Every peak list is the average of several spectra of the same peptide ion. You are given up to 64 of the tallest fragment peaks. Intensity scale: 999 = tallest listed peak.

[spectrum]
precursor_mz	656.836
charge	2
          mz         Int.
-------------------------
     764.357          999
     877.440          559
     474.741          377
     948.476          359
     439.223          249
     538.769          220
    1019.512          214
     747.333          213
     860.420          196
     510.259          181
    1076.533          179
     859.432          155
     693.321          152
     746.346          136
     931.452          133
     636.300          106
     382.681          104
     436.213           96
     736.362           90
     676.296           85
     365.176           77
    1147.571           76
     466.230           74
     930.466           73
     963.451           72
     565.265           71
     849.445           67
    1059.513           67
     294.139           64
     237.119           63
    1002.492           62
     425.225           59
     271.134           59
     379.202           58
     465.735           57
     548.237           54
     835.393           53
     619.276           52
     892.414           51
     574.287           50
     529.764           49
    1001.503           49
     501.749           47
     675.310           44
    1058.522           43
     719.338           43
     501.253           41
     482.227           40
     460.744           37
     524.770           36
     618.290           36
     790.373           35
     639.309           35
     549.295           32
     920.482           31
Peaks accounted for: {"237.119": "y2", "271.134": "internal AAGA", "294.139": "y3", "365.176": "y4", "379.202": "b3", "382.681": "b8++", "436.213": "y5", "439.223": "b9++", "465.735": "b10-H2O++", "466.230": "b10-NH3++", "474.741": "b10++", "501.253": "b11-H2O++", "501.749": "b11-NH3++", "510.259": "b11++", "529.764": "b12-H2O++", "538.769": "b12++", "548.237": "b5-NH3", "549.295": "y6", "565.265": "b5", "574.287": "b13++", "618.290": "b6-H2O", "619.276": "b6-NH3", "636.300": "b6", "675.310": "b7-H2O", "676.296": "b7-NH3", "693.321": "b7", "736.362": "a8", "746.346": "b8-H2O", "747.333": "b8-NH3", "764.357": "b8", "849.445": "a9", "859.432": "b9-H2O", "860.420": "b9-NH3", "877.440": "b9", "920.482": "a10", "930.466": "b10-H2O", "931.452": "b10-NH3", "948.476": "b10", "1001.503": "b11-H2O", "1002.492": "b11-NH3", "1019.512": "b11", "1058.522": "b12-H2O", "1059.513": "b12-NH3", "1076.533": "b12", "1147.571": "b13"}
Best match: QHLEGAGAIAAGAF
Conf.: 0.40
Also possible: QHLGEAGAIAAGAF - 0.35

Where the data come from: organism=Zea mays. Ions fragmented via CID.